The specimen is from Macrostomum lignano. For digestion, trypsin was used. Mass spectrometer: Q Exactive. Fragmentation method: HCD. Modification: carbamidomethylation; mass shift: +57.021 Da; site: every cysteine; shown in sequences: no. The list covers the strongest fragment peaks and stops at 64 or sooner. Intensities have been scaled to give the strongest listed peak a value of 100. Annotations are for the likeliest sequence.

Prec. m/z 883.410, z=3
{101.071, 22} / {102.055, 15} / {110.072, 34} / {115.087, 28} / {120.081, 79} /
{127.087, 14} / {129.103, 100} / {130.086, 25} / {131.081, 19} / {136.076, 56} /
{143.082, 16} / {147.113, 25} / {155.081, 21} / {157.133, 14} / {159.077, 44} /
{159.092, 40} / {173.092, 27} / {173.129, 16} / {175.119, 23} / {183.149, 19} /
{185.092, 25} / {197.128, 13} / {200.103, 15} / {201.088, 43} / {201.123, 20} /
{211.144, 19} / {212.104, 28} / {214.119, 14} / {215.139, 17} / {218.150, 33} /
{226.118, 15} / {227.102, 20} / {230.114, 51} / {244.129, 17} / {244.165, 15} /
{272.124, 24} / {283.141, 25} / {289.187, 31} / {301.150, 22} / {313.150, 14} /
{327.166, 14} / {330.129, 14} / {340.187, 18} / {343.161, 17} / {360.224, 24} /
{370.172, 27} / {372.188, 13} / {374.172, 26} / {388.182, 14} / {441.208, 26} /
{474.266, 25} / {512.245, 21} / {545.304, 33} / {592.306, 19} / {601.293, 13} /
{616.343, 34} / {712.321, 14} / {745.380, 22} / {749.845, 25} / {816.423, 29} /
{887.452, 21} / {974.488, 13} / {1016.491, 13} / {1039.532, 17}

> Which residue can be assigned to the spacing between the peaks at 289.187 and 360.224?
Taking the difference yields 71.037, in agreement with alanine (A), residue mass 71.037.

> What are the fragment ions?
y1 +K: 147.113
y2 +A: 218.150
y3 +A: 289.187
y4 +A: 360.224
y5 +N: 474.266
y6 +A: 545.304
y7 +A: 616.343
y8 +E: 745.380
y9 +A: 816.423
y10 +A: 887.452
y11 +E: 1016.491
b2 +SA: 159.077
b3 +A: 230.114
b4 +A: 301.150
b5 +S: 388.182
b8 +AAA: 601.293
y1-H2O: 129.103
y1-NH3: 130.086
y2-NH3: 201.123
b3-H2O: 212.104
b4-H2O: 283.141
b5-H2O: 370.172
b6-H2O: 441.208
b7-H2O: 512.245
b9-H2O: 712.321
a2: 131.081
internal AA-CO: 115.087
internal AA: 143.082
internal TA-H2O: 155.081
internal TA: 173.092
internal AE: 201.088
internal AAA: 214.119
internal TAA-H2O: 226.118
internal TAA: 244.129
internal AAE: 272.124
internal EAE: 330.129
internal AAAE: 343.161
E immonium: 102.055

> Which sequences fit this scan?
SAAASAAAEAASTAATEAEEAAEAANAAAK (0.99)

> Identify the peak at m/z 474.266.
For m/z 474.266, the assignment is y5: the last 5 residues (NAAAK), charge 1+.

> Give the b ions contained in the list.
b2, b3, b4, b5 and b8.